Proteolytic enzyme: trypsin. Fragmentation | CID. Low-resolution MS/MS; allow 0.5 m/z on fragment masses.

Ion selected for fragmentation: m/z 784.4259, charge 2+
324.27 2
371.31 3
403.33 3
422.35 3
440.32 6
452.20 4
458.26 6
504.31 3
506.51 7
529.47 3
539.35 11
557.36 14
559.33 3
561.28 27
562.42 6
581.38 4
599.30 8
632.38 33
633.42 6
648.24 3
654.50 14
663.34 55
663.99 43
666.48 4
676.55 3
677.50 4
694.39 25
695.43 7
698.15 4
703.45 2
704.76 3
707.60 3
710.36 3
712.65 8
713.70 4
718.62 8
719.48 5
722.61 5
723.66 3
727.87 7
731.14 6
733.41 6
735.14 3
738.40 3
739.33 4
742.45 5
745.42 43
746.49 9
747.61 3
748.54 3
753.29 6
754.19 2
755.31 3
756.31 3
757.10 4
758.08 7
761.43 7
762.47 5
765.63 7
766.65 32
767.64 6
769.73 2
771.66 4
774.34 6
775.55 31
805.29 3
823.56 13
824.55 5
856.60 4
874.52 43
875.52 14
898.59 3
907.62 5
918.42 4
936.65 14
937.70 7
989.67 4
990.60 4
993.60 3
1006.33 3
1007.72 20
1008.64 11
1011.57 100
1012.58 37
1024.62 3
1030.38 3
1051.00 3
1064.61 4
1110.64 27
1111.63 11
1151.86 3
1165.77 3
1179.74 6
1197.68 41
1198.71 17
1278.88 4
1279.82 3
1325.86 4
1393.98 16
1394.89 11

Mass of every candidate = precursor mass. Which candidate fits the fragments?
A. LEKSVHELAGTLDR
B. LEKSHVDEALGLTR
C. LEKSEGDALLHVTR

A, i.e. LEKSVHELAGTLDR. Matched fragment ions of the b and y series: 25 for A, 13 for B and 10 for C.

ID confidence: 99%
Peak annotations:
mz,ion
371.31,b3
403.33,y3
440.32,b4-H2O
458.26,b4
504.31,y4
529.47,a5
539.35,b5-H2O
557.36,b5
561.28,y5
562.42,y5+i
599.30,y11(2+)
632.38,y6
633.42,y6+i
654.50,y12-H2O(2+)
663.34,y12(2+)
666.48,a6
677.50,b6-NH3
694.39,b6
695.43,b6+i
745.42,y7
746.49,y7+i
775.55,precursor-H2O(2+)
823.56,b7
824.55,b7+i
856.60,y8-H2O
874.52,y8
875.52,y8+i
936.65,b8
937.70,b8+i
989.67,b9-H2O
990.60,b9-NH3
993.60,y9-H2O
1007.72,b9
1008.64,b9+i
1011.57,y9
1012.58,y9+i
1064.61,b10
1110.64,y10
1111.63,y10+i
1165.77,b11
1179.74,y11-H2O
1197.68,y11
1198.71,y11+i
1278.88,b12
1279.82,b12+i
1325.86,y12